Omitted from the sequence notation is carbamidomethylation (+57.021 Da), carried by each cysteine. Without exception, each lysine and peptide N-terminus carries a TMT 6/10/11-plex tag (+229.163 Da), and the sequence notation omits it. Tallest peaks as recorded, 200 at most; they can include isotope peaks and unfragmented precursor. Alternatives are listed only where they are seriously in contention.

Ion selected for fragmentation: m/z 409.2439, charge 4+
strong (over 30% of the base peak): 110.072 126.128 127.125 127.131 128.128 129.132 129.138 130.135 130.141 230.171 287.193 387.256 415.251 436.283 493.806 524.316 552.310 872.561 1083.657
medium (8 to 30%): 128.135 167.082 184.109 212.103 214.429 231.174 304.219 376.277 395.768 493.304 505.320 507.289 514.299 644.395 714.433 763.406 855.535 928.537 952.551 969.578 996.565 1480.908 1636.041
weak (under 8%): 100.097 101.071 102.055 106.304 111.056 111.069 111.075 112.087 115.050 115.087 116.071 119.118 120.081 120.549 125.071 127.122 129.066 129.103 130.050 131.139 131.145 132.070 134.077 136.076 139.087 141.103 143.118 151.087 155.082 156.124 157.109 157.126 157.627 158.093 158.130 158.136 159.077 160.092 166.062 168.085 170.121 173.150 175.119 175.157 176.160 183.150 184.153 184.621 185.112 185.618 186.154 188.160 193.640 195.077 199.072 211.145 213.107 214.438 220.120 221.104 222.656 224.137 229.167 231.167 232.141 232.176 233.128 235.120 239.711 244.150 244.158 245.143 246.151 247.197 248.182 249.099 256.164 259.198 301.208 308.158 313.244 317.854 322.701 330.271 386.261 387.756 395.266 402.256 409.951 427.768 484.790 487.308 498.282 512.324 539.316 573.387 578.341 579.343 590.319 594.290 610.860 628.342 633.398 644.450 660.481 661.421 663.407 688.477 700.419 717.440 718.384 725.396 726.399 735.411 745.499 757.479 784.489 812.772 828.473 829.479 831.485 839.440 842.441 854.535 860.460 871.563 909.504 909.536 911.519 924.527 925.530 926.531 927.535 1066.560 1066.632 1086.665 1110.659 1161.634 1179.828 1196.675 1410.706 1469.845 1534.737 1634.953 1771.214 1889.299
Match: GQHPNPLREK
Estimated probability: 0.99
Other possibilities: none in contention
Modified residues: only the fixed ones
Formula: C66[13C]8H122N20[15N]2O19
Calculated monoisotopic mass: 1632.9466 Da
Precursor mass error: -0.0 ppm
Intensity explained: 64%
Bonds covered: 9 of 9
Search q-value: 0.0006
From protein: Platelet-activating factor acetylhydrolase IB subunit alpha1 (PAFAH1B3, Q15102)
Protein positions: 142-151
Species: Homo sapiens
Precursor neutral mass: 1632.946 Da
Labelled peaks: y1 +K (376.28), y2 +E (505.32), y3 +R (661.42), y5 +PL (871.56), y5++ (436.28), y6++ +N (493.30), b1 +G (287.19), b2 +Q (415.25), b3 +H (552.31), b5 +PN (763.41), b6 +P (860.46), y2-H2O (487.31), y2-H2O++ (244.16), y3-NH3 (644.40), y3-NH3++ (322.70), y4-NH3 (757.48), y5-NH3 (854.54), y5-NH3++ (427.77), y6-NH3++ (484.79), a1 (259.20), a2 (387.26), a3 (524.32), a5 (735.41), int(PL-CO) (183.15), int(PN-CO) (184.11), int(PL) (211.15), int(PN) (212.10), int(HP) (235.12), int(PNPLR) (578.34), Q immonium (101.07), E immonium (102.06), H immonium (110.07), R-NH3 immonium (112.09), intact tag (230.17), tag reporter (126.13), tag reporter (127.12), tag reporter (127.13), tag reporter (127.13), tag reporter (128.13), tag reporter (128.14), tag reporter (129.13), tag reporter (129.14), tag reporter (130.14), tag reporter (130.14), tag reporter (131.14), tag reporter (131.15), H immonium iso1 (111.08), int(PL-CO) iso1 (184.15), int(PN-CO) iso1 (185.11), int(PN) iso1 (213.11), intact tag iso1 (231.17), intact tag iso2 (232.18)

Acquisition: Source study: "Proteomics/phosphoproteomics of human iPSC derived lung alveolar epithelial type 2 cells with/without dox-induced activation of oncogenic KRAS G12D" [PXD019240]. Sample: Homo sapiens. Sample details: strain: iPSC line with NKX2-1 GFP and SFTPC tdTomato reporters; material: iPSC-derived alveolar epithelial type 2 cells; genotype: doxycycline-inducible KRAS G12D in AAVS1; extract: whole proteome; tmt mix: doxycycline vs vehicle. Digested with trypsin. The instrument used was Q Exactive HF-X. The software merged each recognised isotope cluster into one peak at charge 1.